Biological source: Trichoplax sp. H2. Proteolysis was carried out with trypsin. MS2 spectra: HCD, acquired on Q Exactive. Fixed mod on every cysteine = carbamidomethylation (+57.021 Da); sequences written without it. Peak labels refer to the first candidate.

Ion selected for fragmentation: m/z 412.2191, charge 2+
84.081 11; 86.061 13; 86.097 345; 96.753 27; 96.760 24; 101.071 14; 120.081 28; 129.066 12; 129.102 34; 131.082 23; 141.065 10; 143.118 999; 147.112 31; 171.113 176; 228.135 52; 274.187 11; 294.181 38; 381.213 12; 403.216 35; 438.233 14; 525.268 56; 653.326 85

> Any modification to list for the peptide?
None to report.

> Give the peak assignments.
147.112 y1 +K, 294.181 y2 +F, 381.213 y3 +S, 438.233 y4 +G, 525.268 y5 +S, 653.326 y7 +GA, 171.113 b2 +GL, 228.135 b3 +G, 129.102 y1-H2O, 143.118 a2, 403.216 prec-H2O++, 101.071 int GA-CO, 129.066 int GA, 84.081 imm. K-NH3, 86.097 imm. L/I, 120.081 imm. F

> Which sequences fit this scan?
GLGASGSFK
Match confidence: 99%

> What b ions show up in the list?
b2 and b3.

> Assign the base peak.
For m/z 143.118, the assignment is a2: the first 2 residues (GL), charge 1+, minus CO.

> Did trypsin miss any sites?
It has none.